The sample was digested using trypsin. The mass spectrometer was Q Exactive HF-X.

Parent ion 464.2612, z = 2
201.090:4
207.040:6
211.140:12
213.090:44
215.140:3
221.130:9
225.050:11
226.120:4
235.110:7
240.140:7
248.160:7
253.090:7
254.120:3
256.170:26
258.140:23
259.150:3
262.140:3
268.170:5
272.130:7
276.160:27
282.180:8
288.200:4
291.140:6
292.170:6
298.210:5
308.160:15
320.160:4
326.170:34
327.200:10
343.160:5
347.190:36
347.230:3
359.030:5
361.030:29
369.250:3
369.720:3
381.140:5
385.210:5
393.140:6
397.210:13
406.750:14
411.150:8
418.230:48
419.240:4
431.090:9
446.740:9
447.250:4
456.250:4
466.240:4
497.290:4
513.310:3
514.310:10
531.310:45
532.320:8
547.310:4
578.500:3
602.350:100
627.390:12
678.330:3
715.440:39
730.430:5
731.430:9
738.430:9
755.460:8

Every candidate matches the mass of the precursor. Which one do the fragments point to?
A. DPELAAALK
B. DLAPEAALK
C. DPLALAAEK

C = DPLALAAEK. In terms of matched b and y ions, the counts are 3 for A, 3 for B and 10 for C.

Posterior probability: 99%
Assigned peaks:
- b2, 213.090
- y2-H2O, 258.140
- y2, 276.160
- int PLA, 282.180
- b3-H2O, 308.160
- b3, 326.170
- y3, 347.190
- int LALA, 369.250
- int LAAE, 385.210
- b4, 397.210
- y8^2, 406.750
- y4, 418.230
- y5-H2O, 513.310
- y5, 531.310
- y6, 602.350
- y7, 715.440